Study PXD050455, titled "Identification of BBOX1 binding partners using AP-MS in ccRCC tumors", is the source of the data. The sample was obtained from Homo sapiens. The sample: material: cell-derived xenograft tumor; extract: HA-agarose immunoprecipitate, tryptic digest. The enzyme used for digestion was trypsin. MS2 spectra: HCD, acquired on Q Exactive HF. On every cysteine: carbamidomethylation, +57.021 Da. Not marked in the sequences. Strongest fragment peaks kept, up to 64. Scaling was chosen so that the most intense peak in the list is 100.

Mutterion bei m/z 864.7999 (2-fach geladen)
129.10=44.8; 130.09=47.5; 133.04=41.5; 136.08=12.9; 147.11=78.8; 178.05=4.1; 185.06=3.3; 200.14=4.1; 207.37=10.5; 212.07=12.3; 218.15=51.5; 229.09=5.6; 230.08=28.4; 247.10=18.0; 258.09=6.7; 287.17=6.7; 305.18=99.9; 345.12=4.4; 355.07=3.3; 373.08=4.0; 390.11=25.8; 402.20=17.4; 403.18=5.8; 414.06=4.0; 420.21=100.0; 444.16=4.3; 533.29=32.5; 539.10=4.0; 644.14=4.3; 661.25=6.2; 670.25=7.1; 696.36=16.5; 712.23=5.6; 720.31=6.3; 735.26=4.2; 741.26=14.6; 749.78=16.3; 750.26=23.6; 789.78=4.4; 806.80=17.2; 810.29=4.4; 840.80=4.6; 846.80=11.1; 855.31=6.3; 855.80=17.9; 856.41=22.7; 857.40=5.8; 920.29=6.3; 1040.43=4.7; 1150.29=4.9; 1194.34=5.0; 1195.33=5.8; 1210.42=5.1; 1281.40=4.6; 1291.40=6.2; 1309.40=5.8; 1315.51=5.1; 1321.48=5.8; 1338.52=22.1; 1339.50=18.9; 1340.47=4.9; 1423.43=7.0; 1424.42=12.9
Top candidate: DNCPCSDCYLDSAK plus an aluminium ion in place of three protons (+23.958 Da), site not determined, probability 90%
Organism: Homo sapiens; Observed mass: 1727.585 Da
Labelled peaks: 420.21 y4 | 305.18 y3 | 147.11 y1 | 218.15 y2 | 130.09 y1-17 | 129.10 y1-18 | 133.04 immonium C(cam) | 533.29 y5 | 230.08 b2 | 390.11 b3 | 750.26 y12^2 | 1339.50 y11 | 855.80 precursor-18^2 | 402.20 y4-18 | 696.36 y6 | 741.26 y12-18^2 | 1424.42 b11 | 136.08 immonium Y | 212.07 b2-18 | 670.25 y11^2 | 258.09 int. CP | 287.17 y3-18 | 1291.40 b10-18 | 661.25 y11-18^2 | 1309.40 b10 | 1321.48 y11-18 | 403.18 y4-17 | 345.12 int. PCS | 644.14 int. PCSD(+23.96)C | 200.14 y2-18 | 373.08 b3-17